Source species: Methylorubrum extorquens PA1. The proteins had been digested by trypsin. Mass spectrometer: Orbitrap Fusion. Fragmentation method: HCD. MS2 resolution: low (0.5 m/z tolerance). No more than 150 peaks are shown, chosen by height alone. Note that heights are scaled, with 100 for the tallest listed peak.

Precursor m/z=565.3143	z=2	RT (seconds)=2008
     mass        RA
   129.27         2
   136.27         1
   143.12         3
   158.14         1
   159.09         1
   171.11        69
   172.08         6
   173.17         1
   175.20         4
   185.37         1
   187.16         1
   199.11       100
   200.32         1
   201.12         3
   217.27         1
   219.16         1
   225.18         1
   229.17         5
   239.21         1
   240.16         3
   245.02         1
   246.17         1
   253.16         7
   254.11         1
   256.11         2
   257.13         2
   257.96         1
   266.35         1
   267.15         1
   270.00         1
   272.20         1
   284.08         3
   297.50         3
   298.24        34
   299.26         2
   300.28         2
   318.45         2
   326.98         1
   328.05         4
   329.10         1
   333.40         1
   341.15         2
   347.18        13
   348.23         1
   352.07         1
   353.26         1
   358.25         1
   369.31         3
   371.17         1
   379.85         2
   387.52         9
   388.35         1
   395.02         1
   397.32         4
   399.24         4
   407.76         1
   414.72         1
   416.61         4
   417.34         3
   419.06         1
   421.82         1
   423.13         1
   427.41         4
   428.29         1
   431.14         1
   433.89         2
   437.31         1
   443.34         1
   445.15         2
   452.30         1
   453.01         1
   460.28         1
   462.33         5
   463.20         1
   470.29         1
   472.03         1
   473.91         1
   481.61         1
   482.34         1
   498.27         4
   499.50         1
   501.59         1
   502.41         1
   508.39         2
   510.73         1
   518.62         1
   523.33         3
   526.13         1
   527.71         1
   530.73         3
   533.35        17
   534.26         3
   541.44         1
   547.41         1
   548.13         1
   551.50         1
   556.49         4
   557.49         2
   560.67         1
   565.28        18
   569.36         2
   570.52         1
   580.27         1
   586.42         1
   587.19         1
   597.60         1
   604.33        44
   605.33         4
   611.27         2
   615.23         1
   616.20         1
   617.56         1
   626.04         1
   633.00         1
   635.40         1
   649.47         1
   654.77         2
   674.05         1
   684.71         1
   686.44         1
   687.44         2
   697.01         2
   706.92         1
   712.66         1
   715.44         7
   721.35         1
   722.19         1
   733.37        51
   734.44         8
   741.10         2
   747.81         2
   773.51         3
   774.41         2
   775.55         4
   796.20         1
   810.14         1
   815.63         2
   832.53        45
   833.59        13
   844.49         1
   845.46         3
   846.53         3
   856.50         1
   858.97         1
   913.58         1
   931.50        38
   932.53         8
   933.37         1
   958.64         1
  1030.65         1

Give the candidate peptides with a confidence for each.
{"VVVVEAADTAR": "99%"}

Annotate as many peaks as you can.
171.11 a2, 175.20 y1, 199.11 b2, 229.17 y2-NH3, 298.24 b3, 347.18 y3, 369.31 a4, 397.32 b4, 462.33 y4, 463.20 y4 13C, 533.35 y5, 534.26 y5 13C, 556.49 prec-H2O 2+, 569.36 a6, 604.33 y6, 605.33 y6 13C, 715.44 y7-H2O, 733.37 y7, 734.44 y7 13C, 832.53 y8, 833.59 y8 13C, 931.50 y9, 932.53 y9 13C

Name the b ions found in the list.
b2, b3 and b4.